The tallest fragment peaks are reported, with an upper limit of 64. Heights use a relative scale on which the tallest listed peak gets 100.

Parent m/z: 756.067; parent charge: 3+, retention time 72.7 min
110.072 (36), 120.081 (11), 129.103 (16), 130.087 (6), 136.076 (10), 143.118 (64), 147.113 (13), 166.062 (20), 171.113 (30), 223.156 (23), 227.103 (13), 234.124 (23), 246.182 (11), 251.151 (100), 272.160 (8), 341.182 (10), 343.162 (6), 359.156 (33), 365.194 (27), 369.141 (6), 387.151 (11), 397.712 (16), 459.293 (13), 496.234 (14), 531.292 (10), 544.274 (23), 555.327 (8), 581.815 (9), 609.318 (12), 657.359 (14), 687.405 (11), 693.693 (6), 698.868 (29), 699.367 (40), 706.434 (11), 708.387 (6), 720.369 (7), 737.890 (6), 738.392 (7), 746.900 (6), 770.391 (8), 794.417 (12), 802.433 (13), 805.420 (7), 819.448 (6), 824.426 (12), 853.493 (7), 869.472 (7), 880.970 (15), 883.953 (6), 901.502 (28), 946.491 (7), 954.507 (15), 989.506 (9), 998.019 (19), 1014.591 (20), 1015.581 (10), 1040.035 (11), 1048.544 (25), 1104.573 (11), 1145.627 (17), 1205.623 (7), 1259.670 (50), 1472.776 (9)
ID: GITSFLVDRDTPGLHIGKPEN (0.99)
Modifications: none
Calculated monoisotopic mass: 2265.1753 Da
Intensity explained: 42%
Bonds covered: 10 of 20
Source protein: Short/branched chain specific acyl-CoA dehydrogenase, mitochondrial (ACADSB, P45954)
Location: 231-251
Organism: Homo sapiens
Observed mass: 2265.179 Da
Interpreted peaks: y(3) (359.16); y(5) (544.27); y(6) (657.36); y(7) (794.42); y(7)++ (397.71); y(10)++ (531.29); y(11)++ (581.82); y(15)++ (824.43); y(16)++ (880.97); y(18)++ (998.02); y(19)++ (1048.54); y(19)+++ (699.37); b(2) (171.11); b(3) (272.16); b(10) (1104.57); b(11) (1205.62); b(14) (1472.78); b(15)++ (805.42); y(18)-NH3++ (989.51); y(19)-NH3++ (1040.04); b(4)-H2O (341.18); a(2) (143.12); immonium H (110.07); immonium F (120.08)

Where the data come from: The biological material was derived from Homo sapiens. Conditions of this sample: material: bladder tissue; method: LC-MS/MS, Q Exactive HF. Note that fragmentation was by HCD.